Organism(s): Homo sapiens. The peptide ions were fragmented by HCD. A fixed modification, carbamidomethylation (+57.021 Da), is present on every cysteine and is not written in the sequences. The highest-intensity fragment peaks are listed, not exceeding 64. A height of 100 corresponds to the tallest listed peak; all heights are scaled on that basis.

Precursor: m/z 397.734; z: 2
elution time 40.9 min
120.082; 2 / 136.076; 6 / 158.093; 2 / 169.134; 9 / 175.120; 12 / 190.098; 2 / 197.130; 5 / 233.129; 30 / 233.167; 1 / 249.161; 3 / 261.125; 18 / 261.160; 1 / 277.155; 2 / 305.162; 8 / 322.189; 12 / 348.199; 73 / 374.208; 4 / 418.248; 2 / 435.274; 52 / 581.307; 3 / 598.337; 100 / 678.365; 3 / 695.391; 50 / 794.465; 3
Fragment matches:
m/z 175.120: y_1 +R
m/z 322.189: y_2 +F
m/z 435.274: y_3 +I
m/z 598.337: y_4 +Y
m/z 695.391: y_5 +P
m/z 348.199: y_5^2+
m/z 197.130: b_2 +VP
m/z 158.093: y_1-NH3
m/z 305.162: y_2-NH3
m/z 418.248: y_3-NH3
m/z 581.307: y_4-NH3
m/z 678.365: y_5-NH3
m/z 169.134: a_2
m/z 794.465: precursor
m/z 233.129: internal PY-CO
m/z 233.167: internal IF-CO
m/z 249.161: internal YI-CO
m/z 261.125: internal PY
m/z 261.160: internal IF
m/z 277.155: internal YI
m/z 374.208: internal PYI
m/z 120.082: F immonium
m/z 136.076: Y immonium
Ranked matches:
1) VPYIFR - 99%
Molecular formula: C40H59N9O8
Monoisotopic mass: 793.4487 Da
Share of listed intensity explained: 100%
Order not shown by the fragments: none